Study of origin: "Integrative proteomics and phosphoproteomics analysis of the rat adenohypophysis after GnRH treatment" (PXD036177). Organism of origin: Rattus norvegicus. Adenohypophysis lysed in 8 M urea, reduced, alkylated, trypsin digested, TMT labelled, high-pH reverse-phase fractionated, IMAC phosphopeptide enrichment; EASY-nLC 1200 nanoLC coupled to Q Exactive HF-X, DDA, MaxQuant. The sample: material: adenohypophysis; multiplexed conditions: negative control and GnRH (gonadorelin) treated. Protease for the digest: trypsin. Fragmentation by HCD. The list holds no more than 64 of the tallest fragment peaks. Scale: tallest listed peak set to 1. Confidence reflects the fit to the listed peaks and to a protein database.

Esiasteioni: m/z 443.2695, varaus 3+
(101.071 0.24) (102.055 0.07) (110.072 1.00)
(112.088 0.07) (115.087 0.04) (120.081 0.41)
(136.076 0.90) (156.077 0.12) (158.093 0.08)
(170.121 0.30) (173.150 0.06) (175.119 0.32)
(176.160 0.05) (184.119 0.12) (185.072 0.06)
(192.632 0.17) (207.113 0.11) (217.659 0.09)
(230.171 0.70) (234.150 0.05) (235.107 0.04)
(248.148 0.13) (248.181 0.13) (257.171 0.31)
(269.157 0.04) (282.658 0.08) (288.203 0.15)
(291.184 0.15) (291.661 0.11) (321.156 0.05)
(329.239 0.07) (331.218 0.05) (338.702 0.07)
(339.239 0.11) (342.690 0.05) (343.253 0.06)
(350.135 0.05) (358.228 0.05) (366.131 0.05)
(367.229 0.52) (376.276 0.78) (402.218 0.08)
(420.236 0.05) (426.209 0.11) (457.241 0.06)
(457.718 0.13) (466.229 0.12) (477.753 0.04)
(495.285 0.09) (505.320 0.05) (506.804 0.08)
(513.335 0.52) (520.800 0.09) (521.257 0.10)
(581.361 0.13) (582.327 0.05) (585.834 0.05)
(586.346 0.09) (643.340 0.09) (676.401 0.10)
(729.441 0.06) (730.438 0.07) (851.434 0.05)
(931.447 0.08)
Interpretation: (+229.16)-IVSRPEELR (prob. 90%)
Explained intensity: 16% | Backbone bonds with an ion: 4 of 8 | Protein match: T-complex protein 1 subunit gamma (Cct3, Q6P502) | Location: 331-339 | Organism: Rattus norvegicus
Peak assignments:
Imm-E 102.06
Imm-R-NH3 112.09
y(1)-NH3 158.09
y(1) 175.12
tag ion 230.17
y(2) 288.20
b(1) 343.25
b(7)++ 520.80
y(5) 643.34